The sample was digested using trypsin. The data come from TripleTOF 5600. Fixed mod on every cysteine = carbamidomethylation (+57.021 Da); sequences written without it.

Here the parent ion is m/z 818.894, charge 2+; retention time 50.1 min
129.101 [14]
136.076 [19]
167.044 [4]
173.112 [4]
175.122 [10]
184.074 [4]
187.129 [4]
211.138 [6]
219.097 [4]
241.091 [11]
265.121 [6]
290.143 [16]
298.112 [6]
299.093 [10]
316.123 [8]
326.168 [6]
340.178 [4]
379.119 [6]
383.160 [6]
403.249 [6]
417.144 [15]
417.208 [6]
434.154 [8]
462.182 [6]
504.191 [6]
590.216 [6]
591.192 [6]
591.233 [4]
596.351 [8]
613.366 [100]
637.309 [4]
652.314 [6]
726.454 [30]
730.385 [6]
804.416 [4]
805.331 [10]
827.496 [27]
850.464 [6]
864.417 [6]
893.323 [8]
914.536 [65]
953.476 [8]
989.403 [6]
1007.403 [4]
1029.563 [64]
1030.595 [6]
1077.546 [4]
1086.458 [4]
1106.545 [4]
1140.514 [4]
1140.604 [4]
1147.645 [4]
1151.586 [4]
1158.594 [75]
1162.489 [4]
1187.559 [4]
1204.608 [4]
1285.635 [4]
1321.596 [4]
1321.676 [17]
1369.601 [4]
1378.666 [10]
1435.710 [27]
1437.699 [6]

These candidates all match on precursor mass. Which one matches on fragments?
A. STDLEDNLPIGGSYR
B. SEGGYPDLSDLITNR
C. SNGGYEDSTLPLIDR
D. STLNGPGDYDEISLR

The peptide is SNGGYEDSTLPLIDR (C). Compare the matched b and y ions: 1 for A, 2 for B, 12 for C and 1 for D.

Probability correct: 99%
Explained peaks:
- immonium Y, 136.076
- y1, 175.122
- b2-18, 184.074
- b3-18, 241.091
- y2, 290.143
- b4-18, 298.112
- b4-17, 299.093
- b4, 316.123
- b6-18, 590.216
- y5-17, 596.351
- y5, 613.366
- y6, 726.454
- y7, 827.496
- b9-18, 893.323
- y8, 914.536
- b10-17, 1007.403
- y9, 1029.563
- y10-18, 1140.604
- y10, 1158.594
- y11, 1321.676
- y12, 1378.666
- y13, 1435.710